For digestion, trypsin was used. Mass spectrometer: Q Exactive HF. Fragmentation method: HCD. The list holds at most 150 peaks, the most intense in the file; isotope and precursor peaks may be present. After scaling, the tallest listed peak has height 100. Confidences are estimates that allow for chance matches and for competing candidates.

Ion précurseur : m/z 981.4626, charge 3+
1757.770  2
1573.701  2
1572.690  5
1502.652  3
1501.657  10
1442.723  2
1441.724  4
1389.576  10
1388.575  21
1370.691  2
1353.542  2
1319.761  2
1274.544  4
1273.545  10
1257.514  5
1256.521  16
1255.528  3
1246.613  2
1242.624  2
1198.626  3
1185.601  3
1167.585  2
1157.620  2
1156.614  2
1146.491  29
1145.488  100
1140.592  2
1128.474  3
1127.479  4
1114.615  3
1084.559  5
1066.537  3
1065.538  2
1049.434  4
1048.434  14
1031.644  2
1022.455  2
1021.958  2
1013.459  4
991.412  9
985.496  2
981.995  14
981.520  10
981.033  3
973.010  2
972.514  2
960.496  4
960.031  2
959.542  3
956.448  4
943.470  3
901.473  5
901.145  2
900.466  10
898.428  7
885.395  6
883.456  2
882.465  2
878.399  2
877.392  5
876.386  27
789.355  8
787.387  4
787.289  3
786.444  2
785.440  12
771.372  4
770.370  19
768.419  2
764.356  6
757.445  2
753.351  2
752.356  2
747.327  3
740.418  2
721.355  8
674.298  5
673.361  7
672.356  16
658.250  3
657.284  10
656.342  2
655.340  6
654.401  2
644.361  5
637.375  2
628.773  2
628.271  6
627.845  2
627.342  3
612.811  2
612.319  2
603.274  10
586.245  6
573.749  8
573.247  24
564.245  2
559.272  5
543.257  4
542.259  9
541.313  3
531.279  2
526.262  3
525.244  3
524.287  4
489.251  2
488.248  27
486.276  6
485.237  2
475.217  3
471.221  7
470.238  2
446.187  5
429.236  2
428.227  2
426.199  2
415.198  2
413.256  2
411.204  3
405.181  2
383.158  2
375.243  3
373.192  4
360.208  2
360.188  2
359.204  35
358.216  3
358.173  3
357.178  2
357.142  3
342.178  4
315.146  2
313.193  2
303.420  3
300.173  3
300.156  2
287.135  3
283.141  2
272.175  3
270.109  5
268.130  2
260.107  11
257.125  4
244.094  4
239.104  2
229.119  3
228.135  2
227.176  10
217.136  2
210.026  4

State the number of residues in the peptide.
Number of residues: 26.

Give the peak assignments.
359.204 is y3, 488.248 is y4, 603.274 is y5, 789.355 is y6, 876.386 is y7, 991.412 is y8, 1048.434 is y9, 1145.488 is y10, 573.247 is y10++, 1273.545 is y11, 1388.575 is y12, 1501.657 is y13, 1572.690 is y14, 1757.770 is y16, 1021.958 is y19++, 227.176 is b2, 358.216 is b3, 486.276 is b4, 672.356 is b5, 785.440 is b6, 900.466 is b7, 1084.559 is b9, 1185.601 is b10, 1242.624 is b11, 1370.691 is b12, 1441.724 is b13, 342.178 is y3-NH3, 470.238 is y4-H2O, 471.221 is y4-NH3, 586.245 is y5-NH3, 1127.479 is y10-H2O, 564.245 is y10-H2O++, 1255.528 is y11-H2O, 1256.521 is y11-NH3, 628.271 is y11-H2O++, 768.419 is b6-NH3, 1066.537 is b9-H2O, 1167.585 is b10-H2O, 644.361 is a5, 757.445 is a6, 229.119 is internal ID, 244.094 is internal DQ, 257.125 is internal GQA, 260.107 is internal MQ, 270.109 is internal PGD, 272.175 is internal WI-CO, 283.141 is internal QPG, 287.135 is internal TGQ, 300.156 is internal ALD, 300.173 is internal WI, 315.146 is internal QW, 357.142 is internal PGDS, 357.178 is internal LDQ, 358.173 is internal TGQA, 373.192 is internal LMQ, 415.198 is internal WID, 428.227 is internal QWI, 446.187 is internal MQW, 542.259 is internal PSTGQA, 543.257 is internal QWID, 559.272 is internal LMQW, 658.250 is internal PGDSWD, 360.208 is y3 iso1, 489.251 is y4 iso1, 573.749 is y10++ iso1, 628.773 is y11-H2O++ iso1, 673.361 is b5 iso1, 786.444 is b6 iso1, 877.392 is y7 iso1, 878.399 is y7 iso2, 901.473 is b7 iso1, 1022.455 is y19++ iso1, 1049.434 is y9 iso1, 1128.474 is y10-H2O iso1, 1146.491 is y10 iso1, 1257.514 is y11-NH3 iso1, 1274.544 is y11 iso1, 1389.576 is y12 iso1, 1442.723 is b13 iso1, 1502.652 is y13 iso1, 1573.701 is y14 iso1

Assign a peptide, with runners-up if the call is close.
LLMQWIDPSTGQALDQPGDSWDEPSR - almost certain, 99%

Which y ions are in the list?
y3, y4, y5, y6, y7, y8, y9, y10, y11, y12, y13, y14, y16 and y19.